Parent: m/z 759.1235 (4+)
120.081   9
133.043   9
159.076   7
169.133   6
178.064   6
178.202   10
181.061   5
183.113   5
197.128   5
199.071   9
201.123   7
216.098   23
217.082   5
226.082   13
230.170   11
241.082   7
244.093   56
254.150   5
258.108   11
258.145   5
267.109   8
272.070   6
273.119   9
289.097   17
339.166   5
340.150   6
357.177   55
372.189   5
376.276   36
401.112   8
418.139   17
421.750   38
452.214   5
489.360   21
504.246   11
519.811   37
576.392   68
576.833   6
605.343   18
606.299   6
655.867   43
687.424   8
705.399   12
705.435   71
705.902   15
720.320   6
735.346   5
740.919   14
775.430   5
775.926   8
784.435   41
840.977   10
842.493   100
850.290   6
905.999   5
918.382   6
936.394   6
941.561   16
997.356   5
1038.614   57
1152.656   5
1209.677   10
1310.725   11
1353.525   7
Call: NELFTDSEC(cam)QEISAVTGNPVHESLK(tmt)
Conf.: 99%
Monoisotopic mass: 3032.4600 Da; Precursor error: +1.6 ppm; Explained intensity: 93%; Protein: Malonyl-CoA decarboxylase, mitochondrial (Mlycd, Q99J39); Residues whose order the peaks leave open: N1-E2, T5-D6, S7-E8, C9-E11
What each peak is: 842.493 = y(5), 705.435 = y(4), 576.392 = y(3), 1038.614 = y(7), 244.093 = b(2), 357.177 = b(3), 655.867 = y(10)++, 784.435 = y(13)++, 421.750 = y(5)++, 519.811 = y(7)++, 376.276 = y(1), 216.098 = a(2), 489.360 = y(2), 605.343 = y(9)++, 289.097 = internal C(cam)Q, 418.139 = internal EC(cam)Q, 941.561 = y(6), 705.902 = y(11)++ M+1, 740.919 = y(12)++, 226.082 = b(2)-H2O, 705.399 = y(11)++, 230.170 = intact tag, 1310.725 = y(10), 258.108 = internal QE, 504.246 = b(4), 1209.677 = y(9), 840.977 = y(14)++, 133.043 = immonium C(cam), 273.119 = internal TGN, 120.081 = immonium F, 199.071 = internal TD-H2O, 267.109 = internal HE, 775.926 = y(13)-NH3++, 687.424 = y(4)-H2O, 201.123 = internal IS, 159.076 = internal SA, 1353.525 = b(11), 340.150 = b(3)-NH3, 169.133 = internal PV-CO, 720.320 = b(6), 936.394 = b(8), 576.833 = y(8)++, 918.382 = b(8)-H2O, 183.113 = internal IS-H2O, 258.145 = internal SAV, 775.430 = y(13)-H2O++, 217.082 = internal TD, 1152.656 = y(8), 372.189 = internal VTGN, 197.128 = internal PV, 339.166 = b(3)-H2O

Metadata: The sample originates from Mus musculus. The sample: run type: fraction series; material: liver; genotype: Hlcs floxed; time: 24 h fasted; tmt mix: eGFP-injected control and iCre-injected Hlcs liver knockout; fraction: 22. Proteolysis was carried out with trypsin. For these measurements the instrument was Orbitrap Fusion Lumos and fragmentation was done by HCD.